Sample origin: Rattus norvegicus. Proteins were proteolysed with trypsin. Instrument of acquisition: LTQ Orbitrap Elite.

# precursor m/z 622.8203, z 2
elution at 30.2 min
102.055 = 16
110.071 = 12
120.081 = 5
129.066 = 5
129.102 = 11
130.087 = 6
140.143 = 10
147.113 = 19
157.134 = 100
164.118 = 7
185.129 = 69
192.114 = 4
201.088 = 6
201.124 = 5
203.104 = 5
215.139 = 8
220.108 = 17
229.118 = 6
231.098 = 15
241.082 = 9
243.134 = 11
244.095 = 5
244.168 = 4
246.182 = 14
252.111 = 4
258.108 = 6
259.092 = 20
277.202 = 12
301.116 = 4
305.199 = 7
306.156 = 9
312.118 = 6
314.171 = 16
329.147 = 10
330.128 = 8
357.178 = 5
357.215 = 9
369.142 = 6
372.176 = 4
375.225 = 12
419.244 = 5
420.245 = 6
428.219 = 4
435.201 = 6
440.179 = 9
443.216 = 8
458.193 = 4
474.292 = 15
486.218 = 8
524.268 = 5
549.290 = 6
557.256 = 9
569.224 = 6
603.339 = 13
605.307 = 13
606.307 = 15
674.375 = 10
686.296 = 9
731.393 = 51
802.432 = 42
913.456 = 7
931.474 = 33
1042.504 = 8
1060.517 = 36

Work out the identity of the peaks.
147.113 y1 +K
246.182 y2 +V
375.225 y3 +E
603.339 y5 +DL
674.375 y6 +A
931.474 y9 +AAN(deam)
1060.517 y10 +E
185.129 b2 +AL
314.171 b3 +E
129.102 y1-H2O
130.087 y1-NH3
357.215 y3-H2O
913.456 y9-H2O
1042.504 y10-H2O
157.134 a2
201.088 int(EA)
201.124 int(DL-CO)
215.139 int(LE-CO)
229.118 int(DL)
243.134 int(LE)
258.108 int(AAN(deam))
329.147 int(AAN(deam)A)
102.055 imm(E)

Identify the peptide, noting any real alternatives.
ALEAAN(deam)ADLEVK (prob. 0.95)

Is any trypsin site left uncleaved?
Zero.

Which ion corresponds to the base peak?
The peak at m/z 157.134 comes from a2, that is, the first 2 residues (AL), charge 1+, minus CO.

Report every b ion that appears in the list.
b2 and b3.

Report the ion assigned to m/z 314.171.
The identity of the m/z 314.171 peak is b3: the first 3 residues (ALE), charge 1+.